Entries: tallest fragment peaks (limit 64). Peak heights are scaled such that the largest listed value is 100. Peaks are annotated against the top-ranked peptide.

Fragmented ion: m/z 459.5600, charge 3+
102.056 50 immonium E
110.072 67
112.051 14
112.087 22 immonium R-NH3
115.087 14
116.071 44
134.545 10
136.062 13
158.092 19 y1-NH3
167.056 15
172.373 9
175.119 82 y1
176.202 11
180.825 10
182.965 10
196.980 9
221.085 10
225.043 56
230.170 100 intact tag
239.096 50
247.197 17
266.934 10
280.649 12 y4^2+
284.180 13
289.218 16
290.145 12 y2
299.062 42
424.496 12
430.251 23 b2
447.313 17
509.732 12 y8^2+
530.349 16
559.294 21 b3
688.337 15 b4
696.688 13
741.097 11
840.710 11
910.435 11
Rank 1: [TMT6plex]-EAEEENRDR
Probability: 99%
PTMs: a TMT 6/10/11-plex tag on the N-terminus | Elemental formula: C51[13C]4H90N17[15N]O23 | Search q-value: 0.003 | Source protein: Ribosome biogenesis protein BRX1 homolog (Brix1, Q9DCA5) | Residues: 38-46 | Species: Mus musculus | Measured neutral mass: 1375.658 Da | Residues whose order the peaks leave open: N6-R7

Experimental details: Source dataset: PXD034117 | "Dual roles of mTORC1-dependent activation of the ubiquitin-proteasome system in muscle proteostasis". The specimen is from Mus musculus. The sample: material: skeletal muscle. Digestion enzyme: trypsin. MS/MS acquired on Q Exactive HF.